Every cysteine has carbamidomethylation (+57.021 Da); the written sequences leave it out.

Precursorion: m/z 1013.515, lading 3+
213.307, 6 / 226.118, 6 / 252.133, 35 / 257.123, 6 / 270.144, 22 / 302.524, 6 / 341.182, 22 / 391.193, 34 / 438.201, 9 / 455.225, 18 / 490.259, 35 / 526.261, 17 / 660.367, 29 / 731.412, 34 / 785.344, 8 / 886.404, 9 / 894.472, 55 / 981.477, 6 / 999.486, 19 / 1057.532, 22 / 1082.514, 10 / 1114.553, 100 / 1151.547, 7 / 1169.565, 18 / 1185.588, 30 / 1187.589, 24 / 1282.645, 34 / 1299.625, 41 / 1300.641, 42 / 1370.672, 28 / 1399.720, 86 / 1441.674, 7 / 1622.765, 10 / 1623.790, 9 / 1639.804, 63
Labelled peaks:
y3 +SER 391.193
y4 +V 490.259
y6 +GI 660.367
y7 +A 731.412
y8 +Y 894.472
y9 +Y 1057.532
y10 +G 1114.553
y11 +A 1185.588
y12 +N 1299.625
y13 +A 1370.672
y16 +PTA 1639.804
b4 257.123
b8 785.344
b9 +T 886.404
b10 +L 999.486
b13 +TSI 1300.641
b14 +V 1399.720
y16-NH3 1622.765
b10-H2O 981.477
b11-H2O 1082.514
b12-H2O 1169.565
b13-H2O 1282.645
int. PTA-H2O 252.133
int. PTA 270.144
int. PTAA 341.182
int. PTAAN 455.225
int. PTAANA 526.261
Possible sequences: {"AGGADYLHTLTSIVPTAANAGYYAGIVSER": "99%"}
Modifications: none; Monoisotopic mass: 3037.5145 Da; Bond coverage: 16 of 29; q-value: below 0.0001; Precursor neutral mass: 3037.523 Da

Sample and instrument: Organism of origin: Microbacterium sp. Experimental condition: strain: HG3. Protease used: trypsin. Instrument of acquisition: Q Exactive HF.